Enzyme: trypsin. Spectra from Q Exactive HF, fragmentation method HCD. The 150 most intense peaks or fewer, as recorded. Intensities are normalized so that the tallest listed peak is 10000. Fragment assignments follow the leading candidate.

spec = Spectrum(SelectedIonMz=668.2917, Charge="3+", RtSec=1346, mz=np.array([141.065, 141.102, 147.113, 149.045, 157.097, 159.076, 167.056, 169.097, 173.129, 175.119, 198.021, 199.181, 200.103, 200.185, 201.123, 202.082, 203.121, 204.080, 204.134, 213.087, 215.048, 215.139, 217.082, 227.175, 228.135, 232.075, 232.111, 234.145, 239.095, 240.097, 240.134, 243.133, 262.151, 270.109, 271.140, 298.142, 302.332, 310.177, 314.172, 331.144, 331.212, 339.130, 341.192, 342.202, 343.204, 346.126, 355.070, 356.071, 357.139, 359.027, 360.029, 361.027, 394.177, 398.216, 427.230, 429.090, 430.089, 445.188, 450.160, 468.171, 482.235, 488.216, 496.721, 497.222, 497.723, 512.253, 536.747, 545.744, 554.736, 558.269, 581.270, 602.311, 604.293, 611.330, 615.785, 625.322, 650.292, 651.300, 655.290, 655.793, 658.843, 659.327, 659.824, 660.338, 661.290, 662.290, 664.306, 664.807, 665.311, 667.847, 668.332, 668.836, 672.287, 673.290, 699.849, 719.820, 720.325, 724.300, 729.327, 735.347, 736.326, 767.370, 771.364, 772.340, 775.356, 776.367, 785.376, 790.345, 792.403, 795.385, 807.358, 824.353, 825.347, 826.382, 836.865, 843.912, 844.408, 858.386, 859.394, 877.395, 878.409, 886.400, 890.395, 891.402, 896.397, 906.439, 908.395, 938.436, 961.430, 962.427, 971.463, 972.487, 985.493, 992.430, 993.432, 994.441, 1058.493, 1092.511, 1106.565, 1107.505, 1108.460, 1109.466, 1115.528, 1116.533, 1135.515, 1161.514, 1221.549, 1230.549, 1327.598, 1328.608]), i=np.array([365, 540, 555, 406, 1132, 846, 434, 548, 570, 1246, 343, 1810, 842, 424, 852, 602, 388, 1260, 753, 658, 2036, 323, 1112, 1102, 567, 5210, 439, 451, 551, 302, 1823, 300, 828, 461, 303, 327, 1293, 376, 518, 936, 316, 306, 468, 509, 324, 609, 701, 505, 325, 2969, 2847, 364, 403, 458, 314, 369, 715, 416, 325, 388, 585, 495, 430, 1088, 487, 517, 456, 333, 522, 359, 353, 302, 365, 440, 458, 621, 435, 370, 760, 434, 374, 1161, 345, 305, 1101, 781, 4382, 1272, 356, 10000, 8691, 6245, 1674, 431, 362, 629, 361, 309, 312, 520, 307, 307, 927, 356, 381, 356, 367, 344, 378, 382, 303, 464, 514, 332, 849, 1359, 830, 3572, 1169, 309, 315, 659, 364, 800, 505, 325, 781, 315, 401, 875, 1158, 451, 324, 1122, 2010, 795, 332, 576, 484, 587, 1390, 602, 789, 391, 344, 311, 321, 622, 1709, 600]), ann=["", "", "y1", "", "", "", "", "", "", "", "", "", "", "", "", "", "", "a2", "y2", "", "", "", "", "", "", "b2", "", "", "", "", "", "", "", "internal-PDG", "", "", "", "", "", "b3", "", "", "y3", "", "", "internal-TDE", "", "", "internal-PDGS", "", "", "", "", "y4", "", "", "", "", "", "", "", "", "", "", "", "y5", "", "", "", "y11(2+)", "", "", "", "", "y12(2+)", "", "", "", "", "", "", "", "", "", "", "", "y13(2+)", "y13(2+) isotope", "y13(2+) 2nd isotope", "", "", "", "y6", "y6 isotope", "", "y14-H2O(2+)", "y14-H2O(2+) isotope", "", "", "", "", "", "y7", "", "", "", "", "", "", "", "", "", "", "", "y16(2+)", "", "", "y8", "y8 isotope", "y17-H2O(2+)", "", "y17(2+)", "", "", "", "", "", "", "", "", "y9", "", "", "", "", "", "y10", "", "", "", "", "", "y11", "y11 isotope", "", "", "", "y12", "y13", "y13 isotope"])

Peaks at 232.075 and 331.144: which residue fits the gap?
With a residue mass of 99.068, valine (V) matches the gap of 99.069.

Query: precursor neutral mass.
2001.853 Da, which is the difference m/z − 1.00728 multiplied by 3.

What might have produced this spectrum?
{"AC[+57.0215]VTDEPDGSISVC[+57.0215]NGHGK": "almost certain"}

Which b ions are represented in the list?
b2 and b3.